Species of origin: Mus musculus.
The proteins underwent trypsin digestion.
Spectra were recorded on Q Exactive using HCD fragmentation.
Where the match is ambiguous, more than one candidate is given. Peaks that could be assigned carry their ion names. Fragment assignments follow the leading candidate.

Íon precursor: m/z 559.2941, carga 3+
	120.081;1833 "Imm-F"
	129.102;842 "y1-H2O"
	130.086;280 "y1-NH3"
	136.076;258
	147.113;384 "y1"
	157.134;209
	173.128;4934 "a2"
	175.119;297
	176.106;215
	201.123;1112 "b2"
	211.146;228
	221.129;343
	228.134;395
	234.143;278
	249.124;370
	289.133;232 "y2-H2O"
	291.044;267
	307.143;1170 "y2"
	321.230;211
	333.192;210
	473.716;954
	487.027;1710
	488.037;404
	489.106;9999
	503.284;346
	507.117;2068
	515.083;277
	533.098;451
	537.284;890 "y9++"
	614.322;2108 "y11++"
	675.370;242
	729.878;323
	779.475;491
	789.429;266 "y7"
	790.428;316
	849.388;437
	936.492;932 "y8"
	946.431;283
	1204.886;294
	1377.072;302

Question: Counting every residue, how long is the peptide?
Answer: Peptide length = 15 residues.

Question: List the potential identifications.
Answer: SLFTPGHFINAALC(cam)K (0.99)

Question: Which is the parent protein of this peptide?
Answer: Nuclear pore complex protein Nup160 (Nup160, Q9Z0W3), residues 426 to 440.

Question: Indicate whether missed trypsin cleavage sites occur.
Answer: No missed cleavages.

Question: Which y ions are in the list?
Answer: y1, y2, y7, y8, y9 and y11.

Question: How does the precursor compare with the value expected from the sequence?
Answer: Against the calculated m/z of 559.2923, the error is +3.1 ppm.